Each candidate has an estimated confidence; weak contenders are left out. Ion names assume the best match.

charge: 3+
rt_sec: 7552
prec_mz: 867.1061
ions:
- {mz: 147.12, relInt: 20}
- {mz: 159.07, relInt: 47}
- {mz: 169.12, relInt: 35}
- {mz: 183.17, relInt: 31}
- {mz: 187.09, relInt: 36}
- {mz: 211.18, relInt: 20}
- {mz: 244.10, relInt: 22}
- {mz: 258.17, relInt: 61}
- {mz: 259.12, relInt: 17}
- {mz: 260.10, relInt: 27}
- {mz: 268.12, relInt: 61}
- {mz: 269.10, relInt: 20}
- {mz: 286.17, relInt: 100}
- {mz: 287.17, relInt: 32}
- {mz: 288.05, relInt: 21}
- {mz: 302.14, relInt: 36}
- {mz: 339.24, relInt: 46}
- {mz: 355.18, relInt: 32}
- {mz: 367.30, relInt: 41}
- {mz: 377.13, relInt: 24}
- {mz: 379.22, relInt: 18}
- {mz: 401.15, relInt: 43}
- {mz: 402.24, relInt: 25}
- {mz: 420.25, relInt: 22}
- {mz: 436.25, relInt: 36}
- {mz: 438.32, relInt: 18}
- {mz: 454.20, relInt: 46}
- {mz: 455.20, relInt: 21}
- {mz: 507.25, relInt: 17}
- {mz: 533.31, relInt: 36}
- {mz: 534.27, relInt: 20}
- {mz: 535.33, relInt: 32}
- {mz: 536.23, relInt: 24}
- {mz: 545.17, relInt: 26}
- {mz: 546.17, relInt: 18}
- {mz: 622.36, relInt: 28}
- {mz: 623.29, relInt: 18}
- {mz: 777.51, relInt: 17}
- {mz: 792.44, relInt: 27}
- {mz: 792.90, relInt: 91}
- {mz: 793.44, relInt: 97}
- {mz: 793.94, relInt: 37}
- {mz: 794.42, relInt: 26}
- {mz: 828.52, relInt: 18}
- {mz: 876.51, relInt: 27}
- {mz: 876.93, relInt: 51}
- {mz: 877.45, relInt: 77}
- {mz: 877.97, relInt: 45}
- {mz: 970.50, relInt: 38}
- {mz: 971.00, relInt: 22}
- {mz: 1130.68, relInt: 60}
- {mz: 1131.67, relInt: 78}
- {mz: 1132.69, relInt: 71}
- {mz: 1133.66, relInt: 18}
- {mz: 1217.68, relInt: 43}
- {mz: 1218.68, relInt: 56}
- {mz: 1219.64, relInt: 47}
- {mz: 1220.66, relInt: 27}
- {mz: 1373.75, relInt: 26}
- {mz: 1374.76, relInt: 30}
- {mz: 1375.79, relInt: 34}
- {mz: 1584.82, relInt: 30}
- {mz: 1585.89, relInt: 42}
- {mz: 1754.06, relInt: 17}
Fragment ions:
147.12,y1
260.10,y2
420.25,y3
533.31,y4
438.32,y7++
1130.68,y10
1217.68,y11
1373.75,y13
792.90,y15++
876.93,y17++
286.17,b2
401.15,b3
268.12,b2-H2O
258.17,a2
159.07,immonium W
Candidate: VWDC[+57.0215]TWPAPLGVSPGTVKDIC[+57.0215]IK
Probability correct: 99%
Theoretical neutral mass: 2598.2975 Da
Precursor error: -0.4 ppm
Bonds covered: 12 of 22
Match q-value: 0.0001
Residues whose order the peaks leave open: V1-W2, C4-W6, P7-A8, P9-L10, G11-V12, P14-T16, V17-D19

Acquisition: Sample organism: Mus musculus. The enzyme used for digestion was trypsin. Fragment masses are of low resolution, good to about 0.5 m/z.